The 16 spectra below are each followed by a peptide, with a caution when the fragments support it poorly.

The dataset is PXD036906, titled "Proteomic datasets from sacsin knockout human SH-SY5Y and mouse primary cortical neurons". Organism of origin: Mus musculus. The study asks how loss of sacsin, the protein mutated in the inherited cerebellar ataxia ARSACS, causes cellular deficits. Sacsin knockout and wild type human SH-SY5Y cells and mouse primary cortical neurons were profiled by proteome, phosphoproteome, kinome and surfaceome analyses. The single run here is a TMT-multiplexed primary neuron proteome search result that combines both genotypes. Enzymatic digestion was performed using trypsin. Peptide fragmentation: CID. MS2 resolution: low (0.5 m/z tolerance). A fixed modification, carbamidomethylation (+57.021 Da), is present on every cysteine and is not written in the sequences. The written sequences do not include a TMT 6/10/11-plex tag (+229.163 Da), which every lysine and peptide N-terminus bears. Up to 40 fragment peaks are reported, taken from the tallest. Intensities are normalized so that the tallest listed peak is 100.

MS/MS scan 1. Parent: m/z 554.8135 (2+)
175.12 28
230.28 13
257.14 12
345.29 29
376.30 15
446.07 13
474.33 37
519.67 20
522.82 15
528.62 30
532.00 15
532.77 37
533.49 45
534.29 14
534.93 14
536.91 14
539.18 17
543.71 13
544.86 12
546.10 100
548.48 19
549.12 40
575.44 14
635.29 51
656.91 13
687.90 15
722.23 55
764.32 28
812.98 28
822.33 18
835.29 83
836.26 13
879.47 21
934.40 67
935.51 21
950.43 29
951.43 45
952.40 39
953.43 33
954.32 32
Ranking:
1) DETFIVR | 99%
Chemical formula: C47[13C]4H82N11[15N]O15
Intensity explained: 48%
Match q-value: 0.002
Protein match: A-kinase anchor protein 9 (Akap9, Q70FJ1)
Peak identities: 175.12 = y(1)+; 257.14 = y(2)-NH3+; 345.29 = b(1)+; 446.07 = a(2)+; 474.33 = b(2)+; 546.10 = precursor-H2O++; 575.44 = b(3)+; 635.29 = y(5)+; 722.23 = b(4)+; 764.32 = y(6)+; 835.29 = b(5)+; 836.26 = b(5)+ isotope; 934.40 = b(6)+; 935.51 = b(6)+ isotope

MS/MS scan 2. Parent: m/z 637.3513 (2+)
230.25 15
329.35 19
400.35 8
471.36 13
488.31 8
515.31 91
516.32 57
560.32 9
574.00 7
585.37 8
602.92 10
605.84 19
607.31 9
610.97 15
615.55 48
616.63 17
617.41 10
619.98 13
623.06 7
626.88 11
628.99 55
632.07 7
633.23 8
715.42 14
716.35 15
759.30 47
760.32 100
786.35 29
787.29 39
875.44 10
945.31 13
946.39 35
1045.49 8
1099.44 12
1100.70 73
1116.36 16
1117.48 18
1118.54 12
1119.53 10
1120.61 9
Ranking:
1) VADTVAPTDR | 99%
Chemical formula: C51[13C]4H93N14[15N]O19
Intensity explained: 26%
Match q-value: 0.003
Protein match: Leucine-rich repeat and fibronectin type-III domain-containing protein 3 (Lrfn3, Q8BLY3)
Peak identities: 329.35 = b(1)+; 400.35 = b(2)+; 488.31 = y(4)+; 515.31 = b(3)+; 715.42 = b(5)+; 759.30 = y(7)+; 786.35 = b(6)+; 945.31 = y(9)+; 1099.44 = b(9)+

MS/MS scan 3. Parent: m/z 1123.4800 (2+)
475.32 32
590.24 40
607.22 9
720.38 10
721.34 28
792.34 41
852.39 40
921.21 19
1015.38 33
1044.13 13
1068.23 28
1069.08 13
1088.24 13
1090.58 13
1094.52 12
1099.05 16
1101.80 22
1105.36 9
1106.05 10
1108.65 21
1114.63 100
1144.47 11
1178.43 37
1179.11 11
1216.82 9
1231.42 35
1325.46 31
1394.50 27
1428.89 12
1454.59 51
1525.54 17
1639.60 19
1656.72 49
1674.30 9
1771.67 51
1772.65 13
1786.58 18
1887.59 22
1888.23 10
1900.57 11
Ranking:
1) ETFNMYYFESDDENGR | 99%
Chemical formula: C95[13C]4H137N22[15N]O35S
Intensity explained: 78%
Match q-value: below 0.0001
Peak identities: 475.32 = y(4)+; 590.24 = y(5)+; 607.22 = b(3)+; 721.34 = b(4)+; 792.34 = y(7)+; 852.39 = b(5)+; 921.21 = y(8)+; 1015.38 = b(6)+; 1068.23 = y(9)+; 1069.08 = y(9)+ isotope; 1114.63 = precursor-H2O++; 1178.43 = b(7)+; 1231.42 = y(10)+; 1325.46 = b(8)+; 1394.50 = y(11)+; 1454.59 = b(9)+; 1525.54 = y(12)+; 1639.60 = y(13)+; 1656.72 = b(11)+; 1771.67 = b(12)+; 1772.65 = b(12)+ isotope; 1786.58 = y(14)+; 1887.59 = y(15)+

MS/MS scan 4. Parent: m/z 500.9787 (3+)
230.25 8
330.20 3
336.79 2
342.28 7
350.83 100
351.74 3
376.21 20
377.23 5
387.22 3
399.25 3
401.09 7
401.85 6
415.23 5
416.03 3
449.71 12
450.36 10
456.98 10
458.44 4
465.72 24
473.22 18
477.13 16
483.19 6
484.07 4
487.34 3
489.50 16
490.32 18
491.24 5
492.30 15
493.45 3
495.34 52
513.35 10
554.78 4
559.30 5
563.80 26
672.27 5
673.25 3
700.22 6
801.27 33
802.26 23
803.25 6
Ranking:
1) MVVLEPLNK | 99%
Chemical formula: C63[13C]8H123N13[15N]2O17S
Intensity explained: 53%
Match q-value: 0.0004
Protein match: Transient receptor potential cation channel subfamily V member 2 (Trpv2, Q9WTR1)
Peak identities: 336.79 = b(4)++; 350.83 = y(4)++; 376.21 = y(1)+; 377.23 = y(1)+ isotope; 401.09 = b(5)++; 415.23 = y(5)++; 449.71 = b(6)++; 473.22 = y(2)-NH3+; 490.32 = y(2)+; 491.24 = y(2)+ isotope; 559.30 = b(3)+; 563.80 = b(8)++; 672.27 = b(4)+; 673.25 = b(4)+ isotope; 700.22 = y(4)+; 801.27 = b(5)+

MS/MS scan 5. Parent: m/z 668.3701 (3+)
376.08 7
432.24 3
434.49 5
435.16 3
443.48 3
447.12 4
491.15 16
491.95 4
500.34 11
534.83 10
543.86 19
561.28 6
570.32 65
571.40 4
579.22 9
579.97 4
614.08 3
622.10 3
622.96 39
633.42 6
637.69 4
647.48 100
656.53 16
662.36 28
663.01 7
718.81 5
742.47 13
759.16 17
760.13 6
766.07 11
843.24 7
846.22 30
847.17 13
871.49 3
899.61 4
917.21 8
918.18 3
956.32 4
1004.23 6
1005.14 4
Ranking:
1) NIISAASLSASPTELGSR | 90%
Chemical formula: C82[13C]4H148N23[15N]O30
Intensity explained: 49%
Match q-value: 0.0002
Protein match: Protein PRRC2B (Prrc2b, Q7TPM1)
Peak identities: 432.24 = y(4)+; 500.34 = b(8)++; 534.83 = b(9)-H2O++; 543.86 = b(9)++; 561.28 = y(5)+; 570.32 = b(3)+ or b(10)-H2O++; 579.22 = b(10)++; 622.96 = b(11)++; 759.16 = y(7)+; 760.13 = y(7)+ isotope; 846.22 = y(8)+; 847.17 = y(8)+ isotope; 871.49 = b(16)++; 917.21 = y(9)+; 918.18 = y(9)+ isotope; 1004.23 = y(10)+; 1005.14 = y(10)+ isotope

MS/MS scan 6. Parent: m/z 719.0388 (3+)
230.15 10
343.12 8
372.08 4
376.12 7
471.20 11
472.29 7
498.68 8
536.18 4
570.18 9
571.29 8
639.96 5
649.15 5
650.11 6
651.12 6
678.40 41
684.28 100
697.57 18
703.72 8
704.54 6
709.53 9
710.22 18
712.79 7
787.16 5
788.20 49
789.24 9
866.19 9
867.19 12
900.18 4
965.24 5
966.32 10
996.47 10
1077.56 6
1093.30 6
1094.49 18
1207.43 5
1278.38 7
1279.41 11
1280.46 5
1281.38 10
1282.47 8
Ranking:
1) AATESVPCNPSPLQGELR | 60%
Peak identities: 372.08 = b(2)+; 498.68 = y(9)++; 684.28 = y(12)++; 788.20 = b(6)+; 789.24 = b(6)+ isotope; 996.47 = y(9)+

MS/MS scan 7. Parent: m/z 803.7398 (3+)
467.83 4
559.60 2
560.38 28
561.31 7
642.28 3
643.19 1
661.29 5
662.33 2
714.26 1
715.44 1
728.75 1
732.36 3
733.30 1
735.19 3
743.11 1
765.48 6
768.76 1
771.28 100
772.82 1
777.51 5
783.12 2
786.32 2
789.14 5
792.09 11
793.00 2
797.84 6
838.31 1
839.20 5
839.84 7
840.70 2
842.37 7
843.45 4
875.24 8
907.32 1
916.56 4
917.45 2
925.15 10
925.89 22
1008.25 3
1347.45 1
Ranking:
1) DSPITVSDSSESNEATPSK | 90%
Chemical formula: C94[13C]8H167N23[15N]2O41
Intensity explained: 37%
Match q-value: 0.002
Protein match: NACHT and WD repeat domain-containing protein 2 (Nwd2, Q6P5U7)
Peak identities: 560.38 = y(3)+; 561.31 = y(3)+ isotope; 642.28 = b(4)+; 643.19 = b(4)+ isotope; 661.29 = y(4)+; 662.33 = y(4)+ isotope; 732.36 = y(5)+; 733.30 = y(5)+ isotope; 797.84 = precursor-H2O+++; 839.84 = b(14)++; 842.37 = b(6)+; 875.24 = b(15)++ or y(15)-H2O++; 916.56 = b(16)-H2O++; 925.89 = b(16)++

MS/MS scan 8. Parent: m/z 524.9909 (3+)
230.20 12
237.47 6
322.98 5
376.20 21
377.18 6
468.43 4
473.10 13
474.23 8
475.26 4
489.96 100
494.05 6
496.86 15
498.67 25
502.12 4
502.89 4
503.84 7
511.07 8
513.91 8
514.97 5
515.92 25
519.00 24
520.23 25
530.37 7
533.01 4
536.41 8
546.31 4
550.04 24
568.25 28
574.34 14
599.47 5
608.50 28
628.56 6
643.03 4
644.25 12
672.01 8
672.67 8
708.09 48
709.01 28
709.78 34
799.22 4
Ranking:
1) SNVNIGNLRK | 90%
Chemical formula: C62[13C]8H123N19[15N]2O19
Intensity explained: 12%
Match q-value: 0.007
Protein match: Phosphatidylinositide phosphatase SAC2 (Inpp5f, Q8CDA1)
Peak identities: 376.20 = y(1)+; 377.18 = y(1)+ isotope; 519.00 = precursor-H2O+++; 530.37 = b(3)+; 599.47 = b(9)++; 644.25 = b(4)+

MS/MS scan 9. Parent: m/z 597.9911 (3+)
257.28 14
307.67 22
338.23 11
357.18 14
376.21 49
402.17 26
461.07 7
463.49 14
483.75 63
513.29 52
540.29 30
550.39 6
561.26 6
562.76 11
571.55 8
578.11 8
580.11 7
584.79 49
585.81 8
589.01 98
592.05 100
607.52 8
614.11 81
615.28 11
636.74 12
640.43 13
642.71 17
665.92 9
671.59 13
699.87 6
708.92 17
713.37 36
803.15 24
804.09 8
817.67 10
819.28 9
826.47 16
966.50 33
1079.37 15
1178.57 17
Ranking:
1) GCNNQYLVTHK | 99%
Chemical formula: C72[13C]8H128N20[15N]2O22S
Intensity explained: 58%
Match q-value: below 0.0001
Protein match: Beta-1,3-galactosyltransferase 6 (B3galt6, Q91Z92)
Peak identities: 257.28 = y(2)++; 307.67 = y(3)++; 338.23 = b(4)++; 357.18 = y(4)++; 376.21 = y(1)+; 402.17 = b(5)++; 483.75 = b(6)++; 513.29 = y(2)+; 540.29 = b(7)++; 550.39 = y(7)-H2O++; 561.26 = b(3)+; 592.05 = precursor-H2O+++; 607.52 = y(8)-H2O++; 640.43 = b(9)++; 699.87 = b(10)-H2O++; 708.92 = b(10)++; 713.37 = y(4)+; 826.47 = y(5)+; 966.50 = b(6)+; 1079.37 = b(7)+; 1178.57 = b(8)+

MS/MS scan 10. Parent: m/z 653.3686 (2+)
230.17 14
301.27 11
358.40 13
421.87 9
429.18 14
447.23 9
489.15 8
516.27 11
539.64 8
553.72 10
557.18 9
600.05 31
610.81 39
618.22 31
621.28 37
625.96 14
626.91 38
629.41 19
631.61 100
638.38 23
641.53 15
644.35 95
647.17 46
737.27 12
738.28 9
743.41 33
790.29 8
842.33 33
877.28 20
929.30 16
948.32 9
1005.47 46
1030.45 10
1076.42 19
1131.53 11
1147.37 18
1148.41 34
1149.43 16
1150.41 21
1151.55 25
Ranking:
1) AGASLNVSTTR | 99%
Chemical formula: C51[13C]4H97N16[15N]O19
Intensity explained: 37%
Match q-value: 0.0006
Protein match: Ankyrin repeat domain-containing protein 10 (Ankrd10, Q99LW0)
Peak identities: 301.27 = b(1)+; 429.18 = b(3)+; 447.23 = y(4)-NH3+; 516.27 = b(4)+; 629.41 = b(5)+; 644.35 = precursor-H2O++; 743.41 = b(6)+; 790.29 = y(7)+; 842.33 = b(7)+; 877.28 = y(8)+; 929.30 = b(8)+; 948.32 = y(9)+; 1005.47 = y(10)+; 1030.45 = b(9)+; 1131.53 = b(10)+

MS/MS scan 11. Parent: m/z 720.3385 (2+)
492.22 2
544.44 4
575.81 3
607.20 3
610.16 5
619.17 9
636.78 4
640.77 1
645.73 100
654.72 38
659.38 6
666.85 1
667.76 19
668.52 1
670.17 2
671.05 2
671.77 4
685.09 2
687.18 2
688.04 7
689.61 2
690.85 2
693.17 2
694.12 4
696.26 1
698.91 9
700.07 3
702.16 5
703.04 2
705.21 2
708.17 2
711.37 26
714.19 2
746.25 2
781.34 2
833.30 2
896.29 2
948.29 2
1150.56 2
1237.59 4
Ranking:
1) NSLDSSDSDSAL | 99%
Chemical formula: C54[13C]4H95N14[15N]O27
Intensity explained: 19%
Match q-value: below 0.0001
Peak identities: 492.22 = y(5)+; 544.44 = b(3)+; 607.20 = y(6)+; 659.38 = b(4)+; 694.12 = y(7)+; 711.37 = precursor-H2O++; 746.25 = b(5)+; 781.34 = y(8)+; 896.29 = y(9)+; 948.29 = b(7)+; 1237.59 = b(10)+

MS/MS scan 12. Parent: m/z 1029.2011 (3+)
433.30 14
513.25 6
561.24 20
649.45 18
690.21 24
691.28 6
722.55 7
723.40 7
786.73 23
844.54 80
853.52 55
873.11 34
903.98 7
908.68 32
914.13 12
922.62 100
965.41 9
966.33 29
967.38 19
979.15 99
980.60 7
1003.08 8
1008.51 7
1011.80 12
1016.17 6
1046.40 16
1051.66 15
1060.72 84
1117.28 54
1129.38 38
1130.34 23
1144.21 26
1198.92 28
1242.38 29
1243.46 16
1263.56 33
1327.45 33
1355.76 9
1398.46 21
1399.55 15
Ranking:
1) ALVLCQMHDFQDGVLYLYEQGK | 99%
Chemical formula: C134[13C]8H219N31[15N]2O39S2
Intensity explained: 87%
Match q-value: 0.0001
Protein match: Vacuolar protein sorting-associated protein 11 homolog (Vps11, Q91W86)
Peak identities: 433.30 = y(2)+; 513.25 = b(3)+; 561.24 = y(3)+; 649.45 = b(9)++; 690.21 = y(4)+; 691.28 = y(4)+ isotope; 722.55 = b(10)++; 786.73 = b(11)++; 844.54 = b(12)++; 853.52 = y(5)+; 873.11 = b(13)++; 914.13 = b(6)+ or b(14)-NH3++; 922.62 = b(14)++; 966.33 = y(6)+; 967.38 = y(6)+ isotope; 979.15 = b(15)++; 1011.80 = y(15)-H2O++; 1060.72 = b(16)++; 1117.28 = b(17)++; 1129.38 = y(7)+; 1130.34 = y(7)+ isotope; 1198.92 = b(18)++; 1242.38 = y(8)+; 1243.46 = y(8)+ isotope; 1263.56 = b(19)++; 1327.45 = b(20)++; 1355.76 = b(21)++; 1398.46 = y(10)+; 1399.55 = y(10)+ isotope

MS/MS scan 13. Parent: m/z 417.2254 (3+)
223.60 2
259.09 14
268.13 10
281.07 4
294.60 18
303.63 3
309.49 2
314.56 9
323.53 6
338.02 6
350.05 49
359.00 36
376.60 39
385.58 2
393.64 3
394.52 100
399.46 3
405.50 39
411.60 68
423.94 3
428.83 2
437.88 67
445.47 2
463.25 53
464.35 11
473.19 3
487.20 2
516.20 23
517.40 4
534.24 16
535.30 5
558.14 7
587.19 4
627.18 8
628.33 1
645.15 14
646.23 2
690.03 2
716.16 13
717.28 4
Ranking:
1) TAY[Phospho]AASK | 70%
2) T[Phospho]AYAASK | 25%
Localization is not certain.
Protein match: Dehydrogenase/reductase SDR family member 7C (Dhrs7c, Q8CHS7)
Peak identities, taking the likeliest candidate: 268.13 = y(3)++; 294.60 = y(4)-NH3++ or y(4)-H2O++; 359.00 = b(4)++; 394.52 = b(5)++; 437.88 = b(6)++; 463.25 = y(2)+; 464.35 = y(2)+ isotope; 516.20 = y(3)-H2O+; 534.24 = y(3)+; 535.30 = y(3)+ isotope; 627.18 = b(3)-H2O+; 628.33 = b(3)-H2O+ isotope; 645.15 = b(3)+; 646.23 = b(3)+ isotope; 716.16 = b(4)+; 717.28 = b(4)+ isotope

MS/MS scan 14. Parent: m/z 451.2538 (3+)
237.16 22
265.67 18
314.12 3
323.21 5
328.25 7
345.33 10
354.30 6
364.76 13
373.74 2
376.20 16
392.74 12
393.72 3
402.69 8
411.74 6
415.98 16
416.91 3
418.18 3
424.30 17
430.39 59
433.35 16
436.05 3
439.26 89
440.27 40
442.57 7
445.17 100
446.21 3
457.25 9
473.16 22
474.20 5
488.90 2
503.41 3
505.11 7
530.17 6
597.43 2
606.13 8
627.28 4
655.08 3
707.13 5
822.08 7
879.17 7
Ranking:
1) TTSSTDGPK | 99%
Chemical formula: C51[13C]8H100N12[15N]2O21
Intensity explained: 45%
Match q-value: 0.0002
Protein match: CCR4-NOT transcription complex subunit 2 (Cnot2, Q8C5L3)
Peak identities: 237.16 = y(2)++; 265.67 = y(3)++; 323.21 = y(4)++; 345.33 = b(5)-H2O++; 364.76 = y(5)-H2O++; 373.74 = y(5)++; 376.20 = y(1)+; 402.69 = b(6)-H2O++; 411.74 = b(6)++; 445.17 = precursor-H2O+++; 473.16 = y(2)+; 474.20 = y(2)+ isotope; 530.17 = y(3)+; 606.13 = b(4)+; 707.13 = b(5)+; 822.08 = b(6)+; 879.17 = b(7)+

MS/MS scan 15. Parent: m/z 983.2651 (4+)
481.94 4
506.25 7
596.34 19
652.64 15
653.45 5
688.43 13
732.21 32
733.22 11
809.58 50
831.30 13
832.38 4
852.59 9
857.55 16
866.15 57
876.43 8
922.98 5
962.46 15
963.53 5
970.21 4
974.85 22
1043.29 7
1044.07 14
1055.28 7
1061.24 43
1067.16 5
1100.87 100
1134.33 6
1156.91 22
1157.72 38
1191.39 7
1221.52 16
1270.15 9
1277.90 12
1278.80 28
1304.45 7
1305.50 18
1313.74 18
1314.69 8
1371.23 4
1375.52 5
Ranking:
1) YLPEVMGDGLANQINNPEVEVDITKPDMTIR | 90%
Chemical formula: C166[13C]8H283N41[15N]2O55S2
Intensity explained: 60%
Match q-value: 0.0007
Protein match: Glypican-1 (Gpc1, Q9QZF2)
Peak identities: 506.25 = b(2)+; 688.43 = b(11)++; 732.21 = y(6)+ or b(4)+; 809.58 = b(13)++; 831.30 = b(5)+; 832.38 = b(5)+ isotope; 852.59 = y(20)+++; 866.15 = b(14)++; 922.98 = b(15)++; 962.46 = b(6)+; 963.53 = b(6)+ isotope; 1043.29 = y(16)++; 1100.87 = y(17)++; 1134.33 = b(8)+; 1156.91 = y(18)++; 1191.39 = b(9)+; 1221.52 = y(19)++; 1277.90 = y(20)++; 1304.45 = b(10)+; 1313.74 = y(21)++; 1375.52 = b(11)+

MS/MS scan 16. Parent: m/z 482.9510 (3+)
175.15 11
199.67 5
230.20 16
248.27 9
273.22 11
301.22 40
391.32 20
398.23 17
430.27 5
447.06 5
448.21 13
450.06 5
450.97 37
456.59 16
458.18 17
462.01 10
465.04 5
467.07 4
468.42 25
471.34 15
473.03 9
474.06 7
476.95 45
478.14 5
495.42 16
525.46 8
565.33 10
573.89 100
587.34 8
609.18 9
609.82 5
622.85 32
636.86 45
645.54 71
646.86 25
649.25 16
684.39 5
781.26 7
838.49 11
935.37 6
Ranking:
1) APPPGPSRPSVR | 99%
Chemical formula: C61[13C]4H108N19[15N]O17
Intensity explained: 44%
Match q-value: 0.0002
Protein match: Splicing regulator ARVCF (Arvcf, P98203)
Peak identities: 175.15 = y(1)+; 199.67 = b(2)++; 248.27 = b(3)++; 273.22 = a(1)+; 301.22 = b(1)+; 398.23 = b(2)+; 458.18 = y(4)+; 495.42 = b(8)++ or b(3)+; 525.46 = y(10)++; 573.89 = y(11)++; 587.34 = b(10)++; 636.86 = b(11)++; 649.25 = b(5)+; 684.39 = y(6)-NH3+; 838.49 = y(8)-NH3+